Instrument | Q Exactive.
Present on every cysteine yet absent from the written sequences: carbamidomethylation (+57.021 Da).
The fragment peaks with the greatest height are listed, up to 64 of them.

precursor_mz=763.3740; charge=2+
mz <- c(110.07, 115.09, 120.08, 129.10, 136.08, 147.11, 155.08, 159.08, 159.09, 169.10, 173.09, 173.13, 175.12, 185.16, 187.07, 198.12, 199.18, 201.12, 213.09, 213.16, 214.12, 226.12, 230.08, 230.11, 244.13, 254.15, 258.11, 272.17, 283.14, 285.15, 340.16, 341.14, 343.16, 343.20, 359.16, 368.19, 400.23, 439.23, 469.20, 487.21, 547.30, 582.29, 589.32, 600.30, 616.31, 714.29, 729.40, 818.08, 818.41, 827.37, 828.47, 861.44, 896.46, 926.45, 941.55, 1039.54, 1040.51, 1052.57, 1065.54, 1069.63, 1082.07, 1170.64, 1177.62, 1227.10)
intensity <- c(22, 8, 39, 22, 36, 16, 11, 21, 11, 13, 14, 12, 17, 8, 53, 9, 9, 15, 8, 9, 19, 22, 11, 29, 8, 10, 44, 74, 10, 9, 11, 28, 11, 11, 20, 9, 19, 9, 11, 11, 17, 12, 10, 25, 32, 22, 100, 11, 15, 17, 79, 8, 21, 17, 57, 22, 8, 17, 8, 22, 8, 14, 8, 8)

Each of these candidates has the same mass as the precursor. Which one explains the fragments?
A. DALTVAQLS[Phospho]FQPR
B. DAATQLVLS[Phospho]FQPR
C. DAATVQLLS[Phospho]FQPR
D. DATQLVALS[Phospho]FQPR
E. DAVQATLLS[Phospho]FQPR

B, which is DAATQLVLS[Phospho]FQPR. The matched b and y ions number 7 for A, 13 for B, 9 for C, 7 for D and 7 for E.

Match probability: 99%
Fragment annotation: 729.40 [y(6)-H3PO4] | 828.47 [y(7)-H3PO4] | 272.17 [y(2)] | 941.55 [y(8)-H3PO4] | 187.07 [b(2)] | 258.11 [b(3)] | 120.08 [imm. F] | 616.31 [y(5)-H3PO4] | 230.11 [a(3)] | 341.14 [b(4)-H2O] | 600.30 [b(6)] | 1069.63 [y(9)-H3PO4] | 226.12 [QP internal] | 1039.54 [y(8)] | 714.29 [y(5)] | 159.08 [a(2)] | 359.16 [b(4)] | 400.23 [y(3)] | 175.12 [y(1)] | 827.37 [y(6)] | 926.45 [y(7)] | 547.30 [y(4)] | 173.09 [AT internal] | 582.29 [b(6)-H2O] | 487.21 [b(5)] | 469.20 [b(5)-H2O] | 155.08 [AT-H2O internal] | 343.20 [TQL internal] | 213.16 [LV internal] | 198.12 [QP-CO internal] | 185.16 [LV-CO internal] | 244.13 [AAT internal]